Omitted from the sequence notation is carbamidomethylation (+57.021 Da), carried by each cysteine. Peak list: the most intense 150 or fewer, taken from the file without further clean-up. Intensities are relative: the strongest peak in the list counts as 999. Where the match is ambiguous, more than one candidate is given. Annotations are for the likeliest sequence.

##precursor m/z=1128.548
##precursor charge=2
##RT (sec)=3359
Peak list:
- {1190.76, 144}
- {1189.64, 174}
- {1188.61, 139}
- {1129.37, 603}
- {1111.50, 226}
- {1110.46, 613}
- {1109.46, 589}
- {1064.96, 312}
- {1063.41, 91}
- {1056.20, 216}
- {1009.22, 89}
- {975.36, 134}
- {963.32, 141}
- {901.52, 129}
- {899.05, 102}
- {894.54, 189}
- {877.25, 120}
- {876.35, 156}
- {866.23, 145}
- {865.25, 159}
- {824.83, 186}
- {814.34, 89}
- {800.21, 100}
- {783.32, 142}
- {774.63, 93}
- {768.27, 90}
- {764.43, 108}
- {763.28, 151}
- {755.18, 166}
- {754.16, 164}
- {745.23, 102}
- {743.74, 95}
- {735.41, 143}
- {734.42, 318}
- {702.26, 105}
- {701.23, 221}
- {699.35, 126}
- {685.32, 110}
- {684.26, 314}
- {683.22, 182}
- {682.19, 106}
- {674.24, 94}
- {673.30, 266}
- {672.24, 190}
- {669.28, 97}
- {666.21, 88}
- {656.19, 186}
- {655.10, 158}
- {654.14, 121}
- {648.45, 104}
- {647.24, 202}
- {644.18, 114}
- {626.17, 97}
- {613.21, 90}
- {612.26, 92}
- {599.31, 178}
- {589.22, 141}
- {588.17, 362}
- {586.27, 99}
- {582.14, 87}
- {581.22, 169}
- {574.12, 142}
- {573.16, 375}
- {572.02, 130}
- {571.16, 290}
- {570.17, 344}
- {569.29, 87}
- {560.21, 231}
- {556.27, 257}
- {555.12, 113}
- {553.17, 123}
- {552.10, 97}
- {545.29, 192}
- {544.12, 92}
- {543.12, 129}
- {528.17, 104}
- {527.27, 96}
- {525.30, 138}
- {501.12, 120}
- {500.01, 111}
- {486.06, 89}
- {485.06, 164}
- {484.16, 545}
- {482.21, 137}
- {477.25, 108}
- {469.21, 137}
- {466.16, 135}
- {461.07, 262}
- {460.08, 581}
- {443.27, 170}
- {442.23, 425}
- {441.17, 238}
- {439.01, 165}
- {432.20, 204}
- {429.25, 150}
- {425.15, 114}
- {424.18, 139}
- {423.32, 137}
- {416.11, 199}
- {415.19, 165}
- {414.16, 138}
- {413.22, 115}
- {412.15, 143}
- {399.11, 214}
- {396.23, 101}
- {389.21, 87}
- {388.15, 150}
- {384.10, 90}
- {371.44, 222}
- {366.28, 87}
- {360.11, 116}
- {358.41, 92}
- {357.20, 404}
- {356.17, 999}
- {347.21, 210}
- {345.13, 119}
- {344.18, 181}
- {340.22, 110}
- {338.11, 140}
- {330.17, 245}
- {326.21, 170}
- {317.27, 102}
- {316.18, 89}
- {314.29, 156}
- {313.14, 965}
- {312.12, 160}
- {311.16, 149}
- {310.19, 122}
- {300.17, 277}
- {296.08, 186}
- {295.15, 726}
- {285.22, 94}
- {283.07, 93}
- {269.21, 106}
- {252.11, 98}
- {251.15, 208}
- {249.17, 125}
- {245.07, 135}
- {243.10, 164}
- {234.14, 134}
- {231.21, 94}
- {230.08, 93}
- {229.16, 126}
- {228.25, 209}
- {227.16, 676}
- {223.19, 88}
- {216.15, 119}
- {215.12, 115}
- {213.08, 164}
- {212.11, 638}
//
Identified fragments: 234.14 is y2 +SK; 347.21 is y3 +L; 484.16 is y4 +H; 647.24 is y5 +Y; 734.42 is y6 +S; 1109.46 is y9 +PFM; 1064.96 is y18^2+; 441.17 is b5; 588.17 is b6 +F; 701.23 is b7 +I; 330.17 is y3-NH3; 466.16 is y4-H2O; 424.18 is b5-NH3; 570.17 is b6-H2O; 684.26 is b7-NH3; 783.32 is b8-NH3; 312.12 is a4; 560.21 is a6; 673.30 is a7; 485.06 is y4 isotope; 589.22 is b6 isotope; 685.32 is b7-NH3 isotope; 702.26 is b7 isotope; 735.41 is y6 isotope
Likeliest peptide: GAPNTFIVTDMPFMSYHLSK
Chance of being right: 99%
Modified residues: none; Molecular formula: C103H154N24O29S2; Share of listed intensity explained: 20%; Bond coverage: 10 of 19; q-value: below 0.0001; Source protein: 3-methyl-2-oxobutanoate hydroxymethyltransferase (panB, P52996); Position in protein: 73-92; Protein's organism: Bacillus subtilis

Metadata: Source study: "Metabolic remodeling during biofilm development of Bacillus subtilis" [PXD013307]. Taxonomy: Bacillus subtilis subsp. subtilis NCIB 3610 = ATCC 6051 = DSM 10. Experimental condition: strain: NCIB 3610; material: pellicle biofilm cells; time: 28 h. Digestion protease: trypsin. Note that fragmentation was by HCD. The fragment scans are low resolution (about ±0.5 m/z).